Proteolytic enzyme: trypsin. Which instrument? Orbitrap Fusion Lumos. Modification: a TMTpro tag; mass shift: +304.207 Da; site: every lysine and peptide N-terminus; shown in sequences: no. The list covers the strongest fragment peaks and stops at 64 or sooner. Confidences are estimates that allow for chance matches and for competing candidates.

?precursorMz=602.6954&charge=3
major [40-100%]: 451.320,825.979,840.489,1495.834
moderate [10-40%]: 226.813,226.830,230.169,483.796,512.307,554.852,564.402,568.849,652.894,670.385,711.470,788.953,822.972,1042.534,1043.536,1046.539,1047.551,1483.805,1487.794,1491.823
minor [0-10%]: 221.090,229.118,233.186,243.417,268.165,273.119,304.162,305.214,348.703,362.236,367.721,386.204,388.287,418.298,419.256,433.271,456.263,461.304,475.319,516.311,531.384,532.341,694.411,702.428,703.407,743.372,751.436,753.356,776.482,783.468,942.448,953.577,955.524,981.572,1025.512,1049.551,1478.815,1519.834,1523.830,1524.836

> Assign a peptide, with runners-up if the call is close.
NKDGIPAVVER (prob. 99%)

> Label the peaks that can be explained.
304.16 y(2); 670.39 y(6); 783.47 y(7); 840.49 y(8); 955.52 y(9); 694.41 y(10) 2+; 419.26 b(1); 483.80 b(3) 2+; 512.31 b(4) 2+; 568.85 b(5) 2+; 652.89 b(7) 2+; 702.43 b(8) 2+; 386.20 y(3)-NH3; 268.17 internal GIP; 305.21 whole tag

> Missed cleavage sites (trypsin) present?
Cleavage did not occur after K2; the total is 1.

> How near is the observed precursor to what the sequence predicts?
Calc. m/z 602.6958, error -0.7 ppm.

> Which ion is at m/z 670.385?
What appears at m/z 670.385 is y(6), namely the last 6 residues (PAVVER), charge 1+.

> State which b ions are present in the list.
b1, b3, b4, b5, b7 and b8.